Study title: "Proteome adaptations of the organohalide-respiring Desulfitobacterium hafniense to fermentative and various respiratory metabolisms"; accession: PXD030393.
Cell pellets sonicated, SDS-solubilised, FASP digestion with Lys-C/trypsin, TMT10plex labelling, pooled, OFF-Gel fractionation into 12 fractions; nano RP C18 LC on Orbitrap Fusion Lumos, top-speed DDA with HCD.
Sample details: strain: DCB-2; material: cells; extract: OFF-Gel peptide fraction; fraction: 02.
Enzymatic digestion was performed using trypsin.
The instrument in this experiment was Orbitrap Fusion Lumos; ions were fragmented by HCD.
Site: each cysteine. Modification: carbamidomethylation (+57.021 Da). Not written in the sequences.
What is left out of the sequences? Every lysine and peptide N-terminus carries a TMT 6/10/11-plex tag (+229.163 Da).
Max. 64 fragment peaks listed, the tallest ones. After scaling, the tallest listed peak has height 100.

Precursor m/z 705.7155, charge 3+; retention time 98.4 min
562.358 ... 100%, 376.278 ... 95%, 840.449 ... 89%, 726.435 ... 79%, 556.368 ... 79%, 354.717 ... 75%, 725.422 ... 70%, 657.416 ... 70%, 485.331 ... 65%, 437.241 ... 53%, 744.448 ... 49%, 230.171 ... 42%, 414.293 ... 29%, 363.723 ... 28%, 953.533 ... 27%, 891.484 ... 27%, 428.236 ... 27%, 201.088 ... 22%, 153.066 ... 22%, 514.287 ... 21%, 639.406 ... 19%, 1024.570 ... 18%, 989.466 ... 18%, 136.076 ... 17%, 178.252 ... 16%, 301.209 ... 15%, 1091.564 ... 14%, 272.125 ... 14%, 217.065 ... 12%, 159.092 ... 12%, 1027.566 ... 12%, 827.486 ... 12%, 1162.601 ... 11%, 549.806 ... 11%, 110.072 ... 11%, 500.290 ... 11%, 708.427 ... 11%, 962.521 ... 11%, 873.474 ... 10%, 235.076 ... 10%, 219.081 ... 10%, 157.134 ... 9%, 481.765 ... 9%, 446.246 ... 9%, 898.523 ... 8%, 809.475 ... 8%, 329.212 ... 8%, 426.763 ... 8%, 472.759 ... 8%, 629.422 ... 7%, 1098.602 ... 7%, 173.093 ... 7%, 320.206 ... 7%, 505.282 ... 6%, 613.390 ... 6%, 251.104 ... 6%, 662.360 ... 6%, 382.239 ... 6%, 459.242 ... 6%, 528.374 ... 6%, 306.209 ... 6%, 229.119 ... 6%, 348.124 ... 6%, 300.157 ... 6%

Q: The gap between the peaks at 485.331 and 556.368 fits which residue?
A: The match is alanine (A): gap 71.037, residue mass 71.037.

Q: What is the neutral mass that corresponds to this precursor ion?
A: 2114.125 Da, which is the difference m/z − 1.00728 multiplied by 3.

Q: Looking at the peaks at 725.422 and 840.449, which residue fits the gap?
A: The gap amounts to 115.027; the matching residue is aspartate (D) at residue mass 115.027.

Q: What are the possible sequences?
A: ALAATSM[+15.9949]AEAIDYWK (near certain, 99%)

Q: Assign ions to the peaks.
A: [(136.076, "Imm-Y"), (159.092, "Imm-W"), (173.093, "AT internal"), (201.088, "AE internal"), (217.065, "SM[+15.9949]-H2O internal"), (219.081, "M[+15.9949]A internal"), (229.119, "ID internal"), (230.171, "cleaved tag"), (235.076, "SM[+15.9949] internal"), (272.125, "AEA internal"), (300.157, "AID internal"), (301.209, "b1"), (348.124, "M[+15.9949]AE internal"), (376.278, "y1"), (414.293, "b2"), (485.331, "b3"), (528.374, "a4"), (556.368, "b4"), (562.358, "y2"), (629.422, "a5"), (639.406, "b5-H2O"), (657.416, "b5"), (725.422, "y3"), (726.435, "b6-H2O"), (744.448, "b6"), (827.486, "b7-CH4SO"), (840.449, "y4"), (873.474, "b7-H2O"), (891.484, "b7"), (898.523, "b8-CH4SO"), (953.533, "y5"), (962.521, "b8"), (1024.570, "y6"), (1027.566, "b9-CH4SO"), (1091.564, "b9"), (1098.602, "b10-CH4SO"), (1162.601, "b10")]

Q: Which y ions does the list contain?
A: y1, y2, y3, y4, y5 and y6.

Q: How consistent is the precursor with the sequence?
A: Taking 705.7114 as the calculated m/z, the error equals +5.8 ppm.

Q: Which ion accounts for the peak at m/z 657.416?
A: m/z: 657.416 | Ion: b5 | Description: the first 5 residues (ALAAT), charge 1+